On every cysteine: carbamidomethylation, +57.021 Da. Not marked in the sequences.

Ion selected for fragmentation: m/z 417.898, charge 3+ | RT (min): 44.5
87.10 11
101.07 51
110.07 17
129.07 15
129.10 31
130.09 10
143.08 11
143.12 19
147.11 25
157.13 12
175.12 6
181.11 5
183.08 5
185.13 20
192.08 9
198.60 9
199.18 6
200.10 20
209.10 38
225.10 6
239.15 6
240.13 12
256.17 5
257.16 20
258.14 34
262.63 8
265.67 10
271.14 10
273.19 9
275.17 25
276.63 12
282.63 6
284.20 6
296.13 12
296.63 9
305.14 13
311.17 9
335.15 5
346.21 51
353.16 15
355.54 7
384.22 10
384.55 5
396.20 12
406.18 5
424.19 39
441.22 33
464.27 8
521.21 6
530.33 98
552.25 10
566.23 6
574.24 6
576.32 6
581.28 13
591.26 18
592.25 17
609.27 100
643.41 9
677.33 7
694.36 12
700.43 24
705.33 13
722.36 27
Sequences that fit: {"AHSGAQGLLAAQK": "99%"}
Monoisotopic mass: 1250.6731 Da; Explained intensity: 82%; Bonds covered: 10 of 12; Organism: Homo sapiens; Observed mass: 1250.672 Da; Residues whose order the peaks leave open: A1-H2, L9-A10
Assigned peaks:
87.10 11 none
101.07 51 imm Q
110.07 17 imm H
129.07 15 int GA
129.10 31 y1-H2O
130.09 10 y1-NH3
143.08 11 int AA
143.12 19 none
147.11 25 y1
157.13 12 int LA-CO
175.12 6 none
181.11 5 a2
183.08 5 none
185.13 20 int LA
192.08 9 none
198.60 9 none
199.18 6 none
200.10 20 int AQ
209.10 38 b2
225.10 6 int HS
239.15 6 none
240.13 12 none
256.17 5 int LAA
257.16 20 y2-H2O
258.14 34 y2-NH3
262.63 8 none
265.67 10 y5++
271.14 10 int AAQ
273.19 9 none
275.17 25 y2
276.63 12 b6++
282.63 6 none
284.20 6 int GLL
296.13 12 b3
296.63 9 b7-NH3++
305.14 13 b7++
311.17 9 none
335.15 5 b4-H2O
346.21 51 y3
353.16 15 b4
355.54 7 none
384.22 10 int LAAQ
384.55 5 none
396.20 12 a5
406.18 5 b5-H2O
424.19 39 b5
441.22 33 none
464.27 8 none
521.21 6 none
530.33 98 y5
552.25 10 b6
566.23 6 none
574.24 6 none
576.32 6 none
581.28 13 a7
591.26 18 b7-H2O
592.25 17 b7-NH3
609.27 100 b7
643.41 9 y6
677.33 7 none
694.36 12 a8
700.43 24 y7
705.33 13 b8-NH3
722.36 27 b8

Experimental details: The study covers Homo sapiens and Mus musculus. Enzyme used for proteolysis: trypsin. Analysis was carried out on Q Exactive.